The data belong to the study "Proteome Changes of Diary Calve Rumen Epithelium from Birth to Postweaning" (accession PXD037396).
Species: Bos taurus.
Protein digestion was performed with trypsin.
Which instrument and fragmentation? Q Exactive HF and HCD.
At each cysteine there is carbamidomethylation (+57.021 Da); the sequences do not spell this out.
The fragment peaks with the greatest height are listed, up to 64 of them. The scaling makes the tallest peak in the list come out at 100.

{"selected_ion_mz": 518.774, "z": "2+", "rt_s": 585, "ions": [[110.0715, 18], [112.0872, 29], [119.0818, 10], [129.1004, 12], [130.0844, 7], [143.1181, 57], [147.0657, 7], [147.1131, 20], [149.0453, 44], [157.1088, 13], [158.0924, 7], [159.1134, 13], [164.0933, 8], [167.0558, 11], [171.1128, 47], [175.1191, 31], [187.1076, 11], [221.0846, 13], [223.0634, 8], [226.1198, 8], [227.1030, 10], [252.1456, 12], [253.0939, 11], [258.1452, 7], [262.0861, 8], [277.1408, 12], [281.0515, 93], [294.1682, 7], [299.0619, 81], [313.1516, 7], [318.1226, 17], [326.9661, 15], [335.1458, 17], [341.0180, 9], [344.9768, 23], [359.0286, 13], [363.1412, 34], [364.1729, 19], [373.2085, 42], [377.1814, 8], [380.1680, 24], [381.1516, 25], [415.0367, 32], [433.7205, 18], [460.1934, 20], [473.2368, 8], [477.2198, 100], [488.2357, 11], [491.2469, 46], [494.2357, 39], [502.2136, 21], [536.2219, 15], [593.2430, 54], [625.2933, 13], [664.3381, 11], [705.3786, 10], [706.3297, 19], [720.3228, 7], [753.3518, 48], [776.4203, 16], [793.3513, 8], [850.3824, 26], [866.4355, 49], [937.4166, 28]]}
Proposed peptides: {"AVLGAHDPEK": "99%"}
Elemental formula: C45H73N13O15
Theoretical neutral mass: 1035.5349 Da
Bonds covered: 6 of 9
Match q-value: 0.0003
Protein: Sterol-4-alpha-carboxylate 3-dehydrogenase, decarboxylating (NSDHL, Q3ZBE9)
Protein's organism: Bos taurus
Measured neutral mass: 1035.533 Da
Residues the ladder does not order: A1-V2, G4-A5, P8-E9
Assigned peaks: [(147.1131, "y(1)"), (373.2085, "y(3)"), (488.2357, "y(4)"), (625.2933, "y(5)"), (313.1516, "y(5)++"), (753.3518, "y(7)"), (377.1814, "y(7)++"), (866.4355, "y(8)"), (433.7205, "y(8)++"), (171.1128, "b(2)"), (664.3381, "b(7)"), (130.0844, "y(1)-NH3"), (258.1452, "y(2)-H2O"), (143.1181, "a(2)"), (381.1516, "GAHD internal"), (110.0715, "immonium H")]
Probable co-eluting peptide: VSGSLGGGSCR, 2+, precursor 518.74. Ions: y(1) 175.1191, b(2) 187.1076, y(5) 536.2219, y(6) 593.2430, y(7) 706.3297, y(9) 850.3824, y(10) 937.4166